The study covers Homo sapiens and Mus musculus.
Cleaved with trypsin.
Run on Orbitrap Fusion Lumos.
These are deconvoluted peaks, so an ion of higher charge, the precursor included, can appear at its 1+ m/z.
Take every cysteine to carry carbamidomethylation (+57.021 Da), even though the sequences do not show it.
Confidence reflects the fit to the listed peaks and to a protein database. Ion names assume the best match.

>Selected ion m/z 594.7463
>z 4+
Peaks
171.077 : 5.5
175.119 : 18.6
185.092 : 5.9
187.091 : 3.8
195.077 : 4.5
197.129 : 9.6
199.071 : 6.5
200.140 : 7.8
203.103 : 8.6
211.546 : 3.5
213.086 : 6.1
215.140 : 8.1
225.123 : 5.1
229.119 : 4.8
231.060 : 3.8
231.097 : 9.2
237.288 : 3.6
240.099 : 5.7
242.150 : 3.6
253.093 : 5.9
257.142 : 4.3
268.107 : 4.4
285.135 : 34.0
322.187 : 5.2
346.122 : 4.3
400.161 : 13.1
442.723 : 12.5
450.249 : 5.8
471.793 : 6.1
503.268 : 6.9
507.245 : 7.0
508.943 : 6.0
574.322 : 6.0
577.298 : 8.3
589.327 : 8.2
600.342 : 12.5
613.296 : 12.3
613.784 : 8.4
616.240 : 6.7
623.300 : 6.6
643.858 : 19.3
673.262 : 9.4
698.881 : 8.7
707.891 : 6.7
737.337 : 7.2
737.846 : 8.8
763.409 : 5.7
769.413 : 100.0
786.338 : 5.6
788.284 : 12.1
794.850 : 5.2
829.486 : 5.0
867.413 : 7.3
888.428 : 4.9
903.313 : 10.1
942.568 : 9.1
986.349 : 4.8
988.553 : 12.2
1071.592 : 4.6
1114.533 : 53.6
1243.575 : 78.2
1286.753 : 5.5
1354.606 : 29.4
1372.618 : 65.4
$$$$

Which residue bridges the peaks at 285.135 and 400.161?
The interval measures 115.026 and matches aspartate (D), residue mass 115.027.

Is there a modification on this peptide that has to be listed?
No.

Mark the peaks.
175.119 y1, 203.103 int. TE-CO, 213.086 int. TE-H2O, 231.060 int. DD, 231.097 int. TE, 253.093 int. HD, 257.142 y5 3+, 285.135 b2, 322.187 y2, 400.161 b3, 442.723 y6 2+, 450.249 y3, 507.245 y7 2+, 589.327 y4-NH3, 613.784 y9-NH3 2+, 616.240 b5, 673.262 b6, 737.337 y11 2+, 769.413 y5, 786.338 y12-NH3 2+, 788.284 b7, 794.850 y12 2+, 867.413 y6-NH3, 903.313 b8, 986.349 b9-H2O, 1114.533 y8, 1243.575 y9, 1354.606 y10-H2O, 1372.618 y10

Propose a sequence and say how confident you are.
1) FHDSEGDDTEETEDYRQFR [high, 99%]

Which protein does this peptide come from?
Bcl-2-associated transcription factor 1 (Bclaf1, Q8K019, Mus musculus), residues 392 to 410.

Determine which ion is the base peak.
m/z 769.413 is assigned as y5, that is, the last 5 residues (YRQFR), charge 1+.

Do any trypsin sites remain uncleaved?
Cleavage was missed after R16, for a total of 1.